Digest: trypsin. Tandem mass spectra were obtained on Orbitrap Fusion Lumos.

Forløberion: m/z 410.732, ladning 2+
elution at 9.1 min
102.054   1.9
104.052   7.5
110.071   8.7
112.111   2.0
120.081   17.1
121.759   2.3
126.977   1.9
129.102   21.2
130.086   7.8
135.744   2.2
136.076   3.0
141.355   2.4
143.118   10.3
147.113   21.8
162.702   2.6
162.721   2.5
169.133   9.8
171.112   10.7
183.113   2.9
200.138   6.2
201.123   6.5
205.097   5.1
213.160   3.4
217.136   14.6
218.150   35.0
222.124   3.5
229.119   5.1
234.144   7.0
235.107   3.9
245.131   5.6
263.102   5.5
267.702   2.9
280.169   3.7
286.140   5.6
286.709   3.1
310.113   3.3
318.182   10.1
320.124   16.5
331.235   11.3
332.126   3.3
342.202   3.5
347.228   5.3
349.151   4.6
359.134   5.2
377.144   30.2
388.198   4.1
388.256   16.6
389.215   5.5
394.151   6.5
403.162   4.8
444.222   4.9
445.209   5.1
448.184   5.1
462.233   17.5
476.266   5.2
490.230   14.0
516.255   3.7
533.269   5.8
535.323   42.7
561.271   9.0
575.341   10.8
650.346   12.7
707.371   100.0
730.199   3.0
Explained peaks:
  147.113 y1
  218.150 y2
  331.235 y3
  388.256 y4
  535.323 y5
  650.346 y6
  707.371 y7
  171.112 b2
  286.140 b3
  490.230 b5
  129.102 y1-18
  130.086 y1-17
  200.138 y2-18
  201.123 y2-17
  143.118 a2
  462.233 a5
  205.097 internal-FG
  235.107 internal-DF-28
  263.102 internal-DF
  318.182 internal-FGL
  320.124 internal-GDF
  377.144 internal-GDFG
  389.215 internal-FGLA
  120.081 immonium F
Candidates, best first:
#1 IGDFGLAK, very high, 99%
PTMs: none
Formula: C38H61N9O11
Intensity explained: 69%
Bond coverage: 7 of 7
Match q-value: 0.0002
Measured neutral mass: 819.449 Da
Residues whose order the peaks leave open: none